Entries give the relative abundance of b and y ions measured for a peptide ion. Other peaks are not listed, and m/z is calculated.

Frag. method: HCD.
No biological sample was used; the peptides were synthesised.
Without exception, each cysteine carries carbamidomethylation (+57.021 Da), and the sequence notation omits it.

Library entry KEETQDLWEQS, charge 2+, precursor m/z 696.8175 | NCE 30
106.050 9 y_1
234.108 56 y_2
258.145 5 b_2
363.151 14 y_3
366.164 2 b_6++
387.187 13 b_3
422.706 3 b_7++
488.235 7 b_4
515.746 15 b_8++
549.230 10 y_4
580.267 12 b_9++
616.294 15 b_5
644.296 9 b_10++
731.321 37 b_6
844.405 100 b_7
1030.484 75 b_8
1159.527 45 b_9

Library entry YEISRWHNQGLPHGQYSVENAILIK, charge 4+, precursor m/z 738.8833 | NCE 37
147.113 100 y_1
187.144 7 y_3++
260.197 69 y_2
293.113 88 b_2
373.281 49 y_3
486.365 20 y_4
486.738 11 b_7++
540.267 7 b_13+++
543.759 29 b_8++
557.402 13 y_5
559.274 13 b_14+++
601.961 16 b_15+++
607.789 21 b_9++
636.299 64 b_10++
649.330 24 b_5
656.315 21 b_16+++
671.445 11 y_6
685.326 31 b_17+++
692.841 44 b_11++
761.363 14 b_19+++
799.377 17 b_20+++
800.488 22 y_7
809.897 21 b_13++
835.410 10 b_6
838.408 21 b_14++
899.556 10 y_8
902.437 22 b_15++
972.469 27 b_7
983.969 18 b_16++
986.588 16 y_9
1027.485 13 b_17++
1086.512 14 b_8
1141.541 26 b_19++
1149.651 16 y_10
1198.562 22 b_20++
1234.081 13 b_21++
1271.592 10 b_10
1384.676 31 b_11

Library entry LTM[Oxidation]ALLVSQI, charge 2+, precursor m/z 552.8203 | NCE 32
132.102 58 y_1
215.139 24 b_2
347.193 25 y_3
433.212 45 b_4
546.296 100 b_5
659.380 50 b_6
758.448 24 b_7

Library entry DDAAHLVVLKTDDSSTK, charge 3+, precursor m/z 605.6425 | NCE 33
147.113 18 y_1
231.061 43 b_2
248.160 14 y_2
302.098 32 b_3
312.143 1 b_6++
335.193 8 y_3
361.677 1 b_7++
373.135 5 b_4
377.167 1 y_7++
422.225 30 y_4
441.214 17 y_8++
497.756 8 y_9++
510.194 32 b_5
537.251 22 y_5
547.290 6 y_10++
582.325 6 b_11++
596.825 10 y_11++
623.278 52 b_6
639.838 4 b_12++
652.278 28 y_6
697.352 5 b_13++
721.896 26 y_13++
722.347 63 b_7
753.326 100 y_7
757.415 17 y_14++
792.933 7 y_15++
821.415 56 b_8
850.447 2 y_16++
881.421 42 y_8
934.499 19 b_9
994.505 21 y_9
1093.573 13 y_10
1192.642 13 y_11
1305.726 5 y_12

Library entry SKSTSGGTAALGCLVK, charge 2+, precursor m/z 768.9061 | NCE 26
147.113 34 y_1
216.134 84 b_2
246.181 19 y_2
303.166 26 b_3
359.265 7 y_3
404.214 19 b_4
491.246 11 b_5
519.296 6 y_4
548.267 10 b_6
576.317 35 y_5
605.289 6 b_7
646.319 6 b_14++
689.401 24 y_6
695.853 8 b_15++
706.337 12 b_8
725.390 16 y_15++
777.374 10 b_9
831.476 27 y_8
848.411 10 b_10
932.523 18 y_9
961.495 17 b_11
989.545 27 y_10
1046.566 56 y_11
1133.598 56 y_12
1178.547 12 b_13
1234.646 39 y_13
1291.631 16 b_14
1321.678 100 y_14
1390.699 16 b_15

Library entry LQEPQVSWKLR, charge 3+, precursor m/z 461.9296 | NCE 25
175.119 4 y_1
208.653 1 y_3++
242.150 43 b_2
288.203 4 y_2
301.692 1 y_4++
345.208 4 y_5++
371.193 10 b_3
394.742 2 y_6++
416.298 5 y_3
458.772 5 y_7++
468.245 1 b_4
507.298 100 y_8++
571.819 65 y_9++
596.304 3 b_5
602.377 8 y_4
635.849 29 y_10++
689.409 18 y_5
695.372 1 b_6
782.404 1 b_7
788.478 8 y_6
916.536 2 y_7
1013.589 5 y_8
1096.579 1 b_9
1142.632 1 y_9